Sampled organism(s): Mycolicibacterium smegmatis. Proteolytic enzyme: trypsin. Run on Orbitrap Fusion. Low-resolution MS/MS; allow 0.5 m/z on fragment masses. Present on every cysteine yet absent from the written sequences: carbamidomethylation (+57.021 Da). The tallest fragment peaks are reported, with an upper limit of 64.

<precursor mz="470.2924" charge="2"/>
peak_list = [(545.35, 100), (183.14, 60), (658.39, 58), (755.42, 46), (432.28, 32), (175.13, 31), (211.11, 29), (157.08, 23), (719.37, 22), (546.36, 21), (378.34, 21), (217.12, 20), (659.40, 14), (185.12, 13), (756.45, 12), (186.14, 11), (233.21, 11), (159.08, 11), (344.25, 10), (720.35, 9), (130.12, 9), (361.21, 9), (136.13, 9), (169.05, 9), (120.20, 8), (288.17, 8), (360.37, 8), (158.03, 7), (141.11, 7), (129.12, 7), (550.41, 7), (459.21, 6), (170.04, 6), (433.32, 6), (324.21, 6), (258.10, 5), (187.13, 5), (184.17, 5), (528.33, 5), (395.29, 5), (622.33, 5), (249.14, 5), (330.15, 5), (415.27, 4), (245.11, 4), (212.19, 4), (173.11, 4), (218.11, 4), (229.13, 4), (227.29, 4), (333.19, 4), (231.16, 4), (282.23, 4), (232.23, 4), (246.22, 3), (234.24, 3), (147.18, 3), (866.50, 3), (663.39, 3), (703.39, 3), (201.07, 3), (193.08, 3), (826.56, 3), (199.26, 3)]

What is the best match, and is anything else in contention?
LAPLLAWR
Reliability: confident, 99%

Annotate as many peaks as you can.
157.08 = y(1)-H2O or a(2), 159.08 = immonium W, 175.13 = y(1), 185.12 = b(2), 282.23 = b(3), 344.25 = y(2)-NH3, 361.21 = y(2), 378.34 = y(6)^2, 395.29 = b(4), 415.27 = y(3)-NH3, 432.28 = y(3), 433.32 = y(3) M+1, 528.33 = y(4)-NH3, 545.35 = y(4), 546.36 = y(4) M+1, 658.39 = y(5), 659.40 = y(5) M+1, 755.42 = y(6), 756.45 = y(6) M+1, 826.56 = y(7)

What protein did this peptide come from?
Putative ESX-1 scaffolding and assembly protein SaeA (saeA, A0QNH4), residues 23 to 30.

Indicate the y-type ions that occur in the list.
y1, y2, y3, y4, y5, y6 and y7.

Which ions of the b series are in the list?
b2, b3 and b4.